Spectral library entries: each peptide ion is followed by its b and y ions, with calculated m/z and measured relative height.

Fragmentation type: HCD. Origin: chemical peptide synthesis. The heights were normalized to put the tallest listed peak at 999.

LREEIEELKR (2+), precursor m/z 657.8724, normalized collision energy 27
175.119, 999 (y1)
399.235, 114 (b3)
416.298, 154 (y3)
545.341, 205 (y4)
601.330, 111 (y9 2+)
674.383, 108 (y5)
770.404, 180 (b6)
787.467, 114 (y6)
899.447, 225 (b7)
1045.552, 232 (y8)
1140.626, 770 (b9)

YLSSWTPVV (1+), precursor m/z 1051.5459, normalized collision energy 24
217.155, 10 (y2)
277.155, 17 (b2)
314.207, 423 (y3)
364.187, 29 (b3)
415.255, 471 (y4)
451.219, 30 (b4)
637.298, 130 (b5)
688.366, 25 (y6)
738.346, 999 (b6)
775.398, 63 (y7)
835.398, 42 (b7)
888.483, 12 (y8)
934.467, 198 (b8)

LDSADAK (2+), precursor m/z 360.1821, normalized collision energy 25
147.113, 155 (y1)
218.150, 360 (y2)
229.118, 249 (b2)
316.150, 23 (b3)
333.177, 82 (y3)
387.187, 16 (b4)
404.214, 65 (y4)
491.246, 780 (y5)
502.214, 15 (b5)
606.273, 999 (y6)

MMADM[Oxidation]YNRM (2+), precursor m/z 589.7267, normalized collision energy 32
150.058, 49 (y1)
263.088, 375 (b2)
306.159, 70 (y2)
420.202, 173 (y3)
449.152, 55 (b4)
524.206, 54 (y8 2+)
583.266, 334 (y4)
730.301, 295 (y5)
845.328, 373 (y6)
916.365, 999 (y7)
1047.406, 254 (y8)

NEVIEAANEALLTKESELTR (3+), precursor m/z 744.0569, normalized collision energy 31
175.119, 158 (y1)
244.093, 999 (b2)
343.161, 740 (b3)
389.251, 35 (y3)
585.288, 33 (b5)
605.325, 107 (y5)
630.862, 48 (y11 2+)
727.362, 44 (b7)
734.368, 169 (y6)
752.404, 163 (y13 2+)
787.923, 275 (y14 2+)
823.441, 433 (y15 2+)
862.463, 143 (y7)
887.963, 604 (y16 2+)
944.505, 835 (y17 2+)
963.511, 381 (y8)
994.039, 270 (y18 2+)
1076.595, 300 (y9)
1189.679, 188 (y10)
1260.716, 152 (y11)

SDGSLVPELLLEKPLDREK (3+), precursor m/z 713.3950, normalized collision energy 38
147.113, 20 (y1)
203.066, 513 (b2)
260.088, 311 (b3)
276.155, 12 (y2)
347.120, 145 (b4)
379.214, 16 (y6 2+)
432.257, 320 (y3)
443.261, 13 (y7 2+)
460.204, 83 (b5)
507.783, 10 (y8 2+)
547.283, 53 (y4)
559.272, 20 (b6)
564.325, 50 (y9 2+)
620.867, 69 (y10 2+)
660.367, 45 (y5)
677.409, 140 (y11 2+)
741.930, 57 (y12 2+)
757.420, 999 (y6)
790.456, 628 (y13 2+)
839.991, 95 (y14 2+)
885.515, 502 (y7)
896.533, 10 (y15 2+)
968.559, 12 (y17 2+)
996.536, 84 (b18 2+)
1014.558, 492 (y8)
1127.642, 487 (y9)
1240.726, 229 (y10)
1353.810, 107 (y11)
1482.853, 52 (y12)
1579.905, 211 (y13)

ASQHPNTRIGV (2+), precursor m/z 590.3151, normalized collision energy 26
175.108, 10 (y2)
378.722, 16 (y7 2+)
424.194, 368 (b4)
444.293, 11 (y4)
446.723, 68 (b8 2+)
447.251, 320 (y8 2+)
503.265, 113 (b9 2+)
511.281, 86 (y9 2+)
521.247, 13 (b5)
531.776, 64 (b10 2+)
545.341, 13 (y5)
554.797, 100 (y10 2+)
659.383, 32 (y6)
756.436, 999 (y7)
893.495, 168 (y8)

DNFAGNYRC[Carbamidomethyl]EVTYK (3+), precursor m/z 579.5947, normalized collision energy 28
147.113, 86 (y1)
230.077, 381 (b2)
310.176, 73 (y2)
377.146, 77 (b3)
411.224, 53 (y3)
448.183, 9 (b4)
478.237, 16 (y7 2+)
510.292, 29 (y4)
559.769, 48 (y8 2+)
616.790, 51 (y9 2+)
645.301, 999 (y10 2+)
680.819, 795 (y11 2+)
754.354, 658 (y12 2+)
799.365, 11 (y6)

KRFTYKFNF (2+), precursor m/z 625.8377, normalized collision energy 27
166.086, 453 (y1)
280.129, 355 (y2)
412.742, 308 (b6 2+)
486.277, 417 (b7 2+)
543.298, 999 (b8 2+)
824.478, 841 (b6)
971.546, 576 (b7)

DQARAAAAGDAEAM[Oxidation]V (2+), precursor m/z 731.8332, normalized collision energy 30
244.093, 180 (b2)
265.122, 999 (y2)
315.130, 92 (b3)
336.159, 425 (y3)
378.193, 52 (b8 2+)
464.218, 451 (b10 2+)
471.231, 72 (b4)
499.736, 469 (b11 2+)
542.268, 59 (b5)
564.257, 862 (b12 2+)
599.776, 351 (b13 2+)
613.305, 314 (b6)
673.294, 60 (b14 2+)
684.342, 408 (b7)
755.379, 406 (b8)
779.324, 63 (y8)
812.401, 156 (b9)
927.428, 601 (b10)
998.465, 436 (b11)
1127.508, 895 (b12)
1198.545, 822 (b13)

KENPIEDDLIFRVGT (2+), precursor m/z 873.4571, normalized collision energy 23
258.145, 191 (b2)
372.188, 825 (b3)
432.257, 431 (y4)
579.325, 728 (y5)
582.325, 260 (b5)
687.867, 433 (y12 2+)
692.409, 301 (y6)
711.367, 439 (b6)
735.883, 919 (b12 2+)
744.888, 660 (y13 2+)
785.417, 999 (b13 2+)
805.493, 746 (y7)
809.410, 241 (y14 2+)
813.928, 794 (b14 2+)
826.394, 871 (b7)
920.520, 911 (y8)
941.421, 722 (b8)
1035.547, 645 (y9)
1054.505, 159 (b9)
1164.589, 527 (y10)
1167.589, 257 (b10)
1374.726, 661 (y12)
1488.769, 154 (y13)